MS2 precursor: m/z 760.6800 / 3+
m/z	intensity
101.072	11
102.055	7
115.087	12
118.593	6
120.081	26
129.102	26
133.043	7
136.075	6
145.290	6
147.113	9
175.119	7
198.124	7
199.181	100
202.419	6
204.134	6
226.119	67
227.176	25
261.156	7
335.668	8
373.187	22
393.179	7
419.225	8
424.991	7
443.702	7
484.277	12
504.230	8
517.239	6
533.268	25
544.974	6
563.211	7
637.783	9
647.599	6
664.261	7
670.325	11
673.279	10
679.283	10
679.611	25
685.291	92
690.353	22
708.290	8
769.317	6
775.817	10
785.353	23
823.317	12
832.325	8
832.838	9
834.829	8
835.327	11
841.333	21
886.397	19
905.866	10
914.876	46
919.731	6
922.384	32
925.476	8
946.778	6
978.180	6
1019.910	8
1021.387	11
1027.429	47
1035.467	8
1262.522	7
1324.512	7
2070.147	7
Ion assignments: 147.113 y1 +K, 204.134 y2 +G, 261.156 y3 +G, 419.225 y5 +GT, 533.268 y6 +N, 670.325 y7 +H, 335.668 y7^2+, 785.353 y8 +N[Deamidated], 393.179 y8^2+, 886.397 y9 +T, 443.702 y9^2+, 517.239 y10^2+ +F, 775.817 y15^2+, 841.333 y16^2+ +M, 914.876 y17^2+ +F, 1027.429 y19^2+ +PQ, 685.291 y19^3+, 227.176 b2 +II, 129.102 y1-H2O, 832.325 y16-H2O^2+, 905.866 y17-H2O^2+, 199.181 a2, 198.124 int. PQ-CO, 226.119 int. PQ, 373.187 int. PQF, 504.230 int. PQFM, 664.261 int. PQFMC[Carbamidomethyl], 101.072 imm(Q), 120.081 imm(F), 133.043 imm(C(cam))
Rank 1: IIPQFMC[Carbamidomethyl]QGGDFTN[Deamidated]HNGTGGK - 99%
Protein's organism: Homo sapiens; Residues whose order the peaks leave open: P3-Q4, C7-D11, G17-T18

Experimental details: Taxon: Homo sapiens. Recorded for this sample: strain: K562; material: cytoplasmic fraction; extract: total protein; method: nanoLC-MS/MS Q Exactive Plus, data-dependent. The proteins had been digested by trypsin. Precursor fragmentation: HCD.